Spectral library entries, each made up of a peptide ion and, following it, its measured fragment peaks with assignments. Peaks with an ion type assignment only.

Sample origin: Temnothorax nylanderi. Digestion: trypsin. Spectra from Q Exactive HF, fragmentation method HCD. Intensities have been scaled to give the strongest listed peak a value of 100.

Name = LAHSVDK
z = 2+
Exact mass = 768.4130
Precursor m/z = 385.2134
#M/Z	RelativeIntensity	ion
84.081	43	imm K-NH3
86.097	100	imm L/I
88.040	5	imm D
110.071	44	imm H
129.102	33	y1-H2O
130.087	27	y1-NH3
147.113	30	y1
157.133	20	a2
185.128	5	b2
209.103	13	AH internal
225.099	11	HS internal
262.140	17	y2
284.150	8	y5-H2O^2
293.154	34	y5^2
296.137	8	AHS internal
322.187	10	b3
324.169	4	HSV internal
328.673	16	y6^2
361.209	6	y3
439.196	15	HSVD internal
448.241	24	y4
567.291	4	y5-H2O
585.298	13	y5
656.331	20	y6
Conf.: very strong